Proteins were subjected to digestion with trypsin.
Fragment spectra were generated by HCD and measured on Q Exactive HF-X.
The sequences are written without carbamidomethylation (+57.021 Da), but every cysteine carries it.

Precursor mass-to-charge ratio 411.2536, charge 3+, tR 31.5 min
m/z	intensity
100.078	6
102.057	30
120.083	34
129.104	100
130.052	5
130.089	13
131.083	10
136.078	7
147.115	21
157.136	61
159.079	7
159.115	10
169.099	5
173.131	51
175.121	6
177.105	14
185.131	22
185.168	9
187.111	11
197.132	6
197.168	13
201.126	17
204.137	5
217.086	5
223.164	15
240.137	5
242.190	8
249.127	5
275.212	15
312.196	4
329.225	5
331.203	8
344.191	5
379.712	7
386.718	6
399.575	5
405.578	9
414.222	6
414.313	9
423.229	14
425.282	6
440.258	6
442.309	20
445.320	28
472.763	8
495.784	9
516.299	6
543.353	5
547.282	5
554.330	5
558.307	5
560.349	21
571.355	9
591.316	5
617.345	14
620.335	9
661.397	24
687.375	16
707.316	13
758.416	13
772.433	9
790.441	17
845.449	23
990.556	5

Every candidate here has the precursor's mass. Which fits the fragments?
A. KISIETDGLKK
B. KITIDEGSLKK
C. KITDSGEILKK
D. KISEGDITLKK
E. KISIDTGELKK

Answer: A
Tally of matched b and y ions: 13 for A, 8 for B, 5 for C, 5 for D and 7 for E.

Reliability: near certain
Fragment annotation: 147.115 = y1, 275.212 = y2, 445.320 = y4, 223.164 = y4²⁺, 560.349 = y5, 661.397 = y6, 331.203 = y6²⁺, 790.441 = y7, 990.556 = y9, 495.784 = y9²⁺, 242.190 = b2, 329.225 = b3, 442.309 = b4, 571.355 = b5, 129.104 = y1-H2O, 130.089 = y1-NH3, 772.433 = y7-H2O, 386.718 = y7-H2O²⁺, 312.196 = b3-NH3, 425.282 = b4-NH3, 554.330 = b5-NH3, 414.222 = b8-NH3²⁺, 414.313 = a4, 405.578 = p-NH3³⁺, 102.057 = immonium E